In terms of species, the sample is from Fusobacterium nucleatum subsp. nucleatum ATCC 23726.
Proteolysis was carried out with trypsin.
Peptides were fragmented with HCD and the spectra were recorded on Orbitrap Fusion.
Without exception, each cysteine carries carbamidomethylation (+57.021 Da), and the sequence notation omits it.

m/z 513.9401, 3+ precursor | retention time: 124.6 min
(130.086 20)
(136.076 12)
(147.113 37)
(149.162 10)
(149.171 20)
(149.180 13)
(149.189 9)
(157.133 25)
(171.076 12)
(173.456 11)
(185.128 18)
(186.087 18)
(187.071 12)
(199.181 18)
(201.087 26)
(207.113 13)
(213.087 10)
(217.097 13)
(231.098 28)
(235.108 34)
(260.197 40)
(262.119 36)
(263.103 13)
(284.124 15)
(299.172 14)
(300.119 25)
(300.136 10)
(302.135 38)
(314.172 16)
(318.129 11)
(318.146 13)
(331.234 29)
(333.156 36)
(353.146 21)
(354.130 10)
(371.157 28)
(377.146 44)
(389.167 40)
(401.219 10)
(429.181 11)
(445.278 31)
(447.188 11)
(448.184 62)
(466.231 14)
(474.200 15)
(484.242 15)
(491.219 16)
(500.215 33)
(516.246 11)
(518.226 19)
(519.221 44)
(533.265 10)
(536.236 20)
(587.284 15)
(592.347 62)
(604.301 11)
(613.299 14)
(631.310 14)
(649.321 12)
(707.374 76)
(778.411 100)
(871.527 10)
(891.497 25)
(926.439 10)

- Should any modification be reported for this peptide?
  No, none to report.

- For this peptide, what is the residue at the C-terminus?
  Lysine, written K.

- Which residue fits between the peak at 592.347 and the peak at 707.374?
  Observed 115.027, residue mass 115.027, matched to aspartate (D).

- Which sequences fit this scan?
  1) FSTEALLADFNALK (confidence 99%)

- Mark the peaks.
  130.086 y1-NH3 | 147.113 y1 | 207.113 a2 | 217.097 b2-H2O | 235.108 b2 | 260.197 y2 | 284.124 TEA-H2O internal | 299.172 NAL internal | 300.119 STE-H2O internal | 302.135 TEA internal | 314.172 EAL internal | 318.129 STE internal | 318.146 b3-H2O | 331.234 y3 | 333.156 FNA internal | 377.146 DFN internal | 389.167 STEA internal | 445.278 y4 | 447.188 b4-H2O | 448.184 ADFN internal | 518.226 b5-H2O | 536.236 b5 | 592.347 y5 | 631.310 b6-H2O | 649.321 b6 | 707.374 y6 | 778.411 y7 | 891.497 y8

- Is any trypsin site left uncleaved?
  The peptide contains none.

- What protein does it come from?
  Outer membrane protein, OMP85 family (HMPREF0397_1768, D5REY3), residues 58 to 71.

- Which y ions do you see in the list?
  y1, y2, y3, y4, y5, y6, y7 and y8.

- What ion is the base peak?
  That peak, m/z 778.411, is y7: the last 7 residues (ADFNALK), charge 1+.